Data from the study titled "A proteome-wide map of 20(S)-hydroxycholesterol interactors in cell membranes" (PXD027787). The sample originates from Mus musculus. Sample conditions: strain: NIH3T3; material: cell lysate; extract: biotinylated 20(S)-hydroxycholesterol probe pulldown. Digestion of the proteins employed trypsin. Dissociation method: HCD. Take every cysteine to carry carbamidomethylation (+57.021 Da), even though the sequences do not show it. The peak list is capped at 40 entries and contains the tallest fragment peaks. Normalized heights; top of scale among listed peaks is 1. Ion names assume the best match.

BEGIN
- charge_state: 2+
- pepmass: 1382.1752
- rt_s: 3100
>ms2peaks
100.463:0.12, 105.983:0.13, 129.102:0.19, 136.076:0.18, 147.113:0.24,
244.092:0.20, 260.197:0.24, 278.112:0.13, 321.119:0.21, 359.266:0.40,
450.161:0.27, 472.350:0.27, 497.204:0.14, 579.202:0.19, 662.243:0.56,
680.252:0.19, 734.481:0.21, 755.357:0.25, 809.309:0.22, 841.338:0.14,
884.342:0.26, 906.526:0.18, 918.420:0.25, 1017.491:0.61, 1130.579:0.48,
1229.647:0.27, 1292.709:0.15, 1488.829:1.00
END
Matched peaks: 147.113 y1, 260.197 y2, 359.266 y3, 472.350 y4, 734.481 y6, 906.526 y8, 1292.709 y11, 1488.829 y13, 321.119 b2, 450.161 b3, 579.202 b4, 680.252 b5, 884.342 b7, 129.102 y1-H2O, 662.243 b5-H2O, 809.309 b6-H2O, 244.092 internal NE, 497.204 internal FGYE, 136.076 imm(Y)
Candidate: [+43.0058]-YNEETFGYEVPVKEEGDYVLVLK 0.90
Chemical formula: C127H187N27O42
Calculated monoisotopic mass: 2762.3327 Da
Error: +1.1 ppm
Share of listed intensity explained: 69%
Backbone bonds with an ion: 13 of 22
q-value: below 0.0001
Protein: Malectin (Mlec, Q6ZQI3)
Location: 103-125
Order not fixed by the main ion series: Y1-N2, F6-G7, Y8-V10, P11-V12, K13-E15, G16-D17, Y18-V19